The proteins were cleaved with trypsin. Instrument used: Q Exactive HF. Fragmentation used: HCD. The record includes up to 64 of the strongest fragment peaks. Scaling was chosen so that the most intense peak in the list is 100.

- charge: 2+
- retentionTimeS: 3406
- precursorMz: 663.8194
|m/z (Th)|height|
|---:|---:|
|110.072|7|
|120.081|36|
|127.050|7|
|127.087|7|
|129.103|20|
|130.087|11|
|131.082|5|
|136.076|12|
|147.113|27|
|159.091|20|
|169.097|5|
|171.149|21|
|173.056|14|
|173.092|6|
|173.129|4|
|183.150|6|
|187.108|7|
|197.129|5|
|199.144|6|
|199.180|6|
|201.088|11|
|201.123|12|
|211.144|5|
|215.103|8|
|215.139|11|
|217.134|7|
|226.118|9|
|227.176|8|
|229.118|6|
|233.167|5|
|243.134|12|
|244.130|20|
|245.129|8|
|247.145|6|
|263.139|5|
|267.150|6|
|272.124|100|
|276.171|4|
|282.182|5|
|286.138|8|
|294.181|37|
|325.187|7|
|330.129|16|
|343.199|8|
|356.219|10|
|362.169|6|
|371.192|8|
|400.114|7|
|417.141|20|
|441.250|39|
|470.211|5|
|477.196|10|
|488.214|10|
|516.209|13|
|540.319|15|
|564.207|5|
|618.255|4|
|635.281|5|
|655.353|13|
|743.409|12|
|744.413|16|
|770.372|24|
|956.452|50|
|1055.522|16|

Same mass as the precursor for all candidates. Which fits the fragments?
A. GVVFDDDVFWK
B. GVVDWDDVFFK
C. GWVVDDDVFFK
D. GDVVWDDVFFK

Answer: D, GDVVWDDVFFK. Matched b and y ion counts: 1 for A, 8 for B, 6 for C and 10 for D.

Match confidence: 99%
Peak identities: y1 147.11, y2 294.18, y3 441.25, y4 540.32, y6 770.37, y7 956.45, y8 1055.52, b2 173.06, b3 272.12, b4 371.19, y1-H2O 129.10, y1-NH3 130.09, y2-H2O 276.17, a3 244.13, a4 343.20, int VV-CO 171.15, int DV-CO 187.11, int VV 199.14, int DV 215.10, int VF 247.15, int DDV 330.13, int DVF 362.17, int WDD 417.14, int DDVF 477.20, int VWDD 516.21, immonium F 120.08, immonium W 159.09